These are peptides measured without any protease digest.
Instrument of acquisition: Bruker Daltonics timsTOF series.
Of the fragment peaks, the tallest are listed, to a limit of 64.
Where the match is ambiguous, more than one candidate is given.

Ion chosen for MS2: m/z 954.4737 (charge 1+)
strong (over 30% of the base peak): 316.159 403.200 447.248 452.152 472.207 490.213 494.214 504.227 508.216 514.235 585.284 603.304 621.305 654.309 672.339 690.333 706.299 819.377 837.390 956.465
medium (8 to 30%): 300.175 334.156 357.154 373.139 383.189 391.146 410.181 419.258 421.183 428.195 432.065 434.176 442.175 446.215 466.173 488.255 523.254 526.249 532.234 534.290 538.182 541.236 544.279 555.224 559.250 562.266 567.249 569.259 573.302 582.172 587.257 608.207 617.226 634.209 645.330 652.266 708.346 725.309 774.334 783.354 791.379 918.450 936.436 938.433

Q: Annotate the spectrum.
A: y3+ (334.156), y4+ (421.183), y5+ (508.216), b4+ (447.248), b5+ (534.290), b6+ (621.305), b7+ (708.346), b8+ (837.390), y5-H2O+ (490.213), b6-H2O+ (603.304), b7-H2O+ (690.333), b8-H2O+ (819.377), a4+ (419.258), parent-H2O+ (936.436), int. SSSE (391.146)

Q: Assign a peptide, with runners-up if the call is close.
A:
  FSVISSSEV (firm, 98%)

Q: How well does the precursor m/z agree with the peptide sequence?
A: Referenced to the computed m/z of 954.4779, the error is -4.4 ppm.

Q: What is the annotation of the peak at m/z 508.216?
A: m/z 508.216 corresponds to y5+, i.e. the last 5 residues (SSSEV), charge 1+.

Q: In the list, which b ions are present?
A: b4, b5, b6, b7 and b8.